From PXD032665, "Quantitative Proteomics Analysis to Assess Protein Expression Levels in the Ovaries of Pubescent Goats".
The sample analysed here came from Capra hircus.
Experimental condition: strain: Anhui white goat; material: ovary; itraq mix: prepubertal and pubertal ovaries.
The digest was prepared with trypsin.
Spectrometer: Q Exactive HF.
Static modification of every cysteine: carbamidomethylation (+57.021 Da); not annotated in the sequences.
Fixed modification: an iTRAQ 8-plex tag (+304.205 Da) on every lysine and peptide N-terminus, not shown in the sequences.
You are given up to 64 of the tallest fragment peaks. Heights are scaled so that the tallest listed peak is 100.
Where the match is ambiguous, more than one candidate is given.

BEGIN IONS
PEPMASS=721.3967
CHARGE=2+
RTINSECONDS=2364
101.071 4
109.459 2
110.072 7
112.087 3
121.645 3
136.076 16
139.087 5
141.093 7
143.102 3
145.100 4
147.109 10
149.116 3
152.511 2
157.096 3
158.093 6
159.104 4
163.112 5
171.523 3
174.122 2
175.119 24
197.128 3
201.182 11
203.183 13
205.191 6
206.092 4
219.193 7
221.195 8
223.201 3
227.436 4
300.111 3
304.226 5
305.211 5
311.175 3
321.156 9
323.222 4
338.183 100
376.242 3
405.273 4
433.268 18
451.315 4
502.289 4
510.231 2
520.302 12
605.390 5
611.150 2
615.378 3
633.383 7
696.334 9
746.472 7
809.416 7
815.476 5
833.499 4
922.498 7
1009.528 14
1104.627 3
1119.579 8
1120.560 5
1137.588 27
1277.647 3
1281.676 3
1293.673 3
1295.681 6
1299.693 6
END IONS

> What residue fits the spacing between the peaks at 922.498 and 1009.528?
The spacing of 87.030 matches serine (S), whose residue mass is 87.032.

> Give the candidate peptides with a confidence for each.
  QSLISVGDYR (confident, 99%)

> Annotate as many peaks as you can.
[(338.183, "y2"), (175.119, "y1"), (433.268, "b1"), (136.076, "Imm-Y"), (1009.528, "y9"), (520.302, "b2"), (321.156, "y2-17"), (696.334, "y6"), (809.416, "y7"), (633.383, "b3"), (746.472, "b4"), (922.498, "y8"), (158.093, "y1-17"), (605.390, "a3"), (305.211, "whole tag"), (502.289, "b2-18"), (101.071, "Imm-Q"), (405.273, "a1"), (833.499, "b5"), (112.087, "Imm-R-17"), (1104.627, "b8"), (615.378, "b3-18"), (157.096, "int(VG)"), (510.231, "y4")]

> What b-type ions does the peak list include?
b1, b2, b3, b4, b5 and b8.

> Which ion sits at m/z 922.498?
The ion observed at m/z 922.498 is y8. It represents the last 8 residues (LISVGDYR), charge 1+.

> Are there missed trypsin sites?
No, none.

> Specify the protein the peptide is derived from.
SNF2 related chromatin remodeling ATPase 1 (SMARCA1, A0A452E1D0), residues 192 to 201.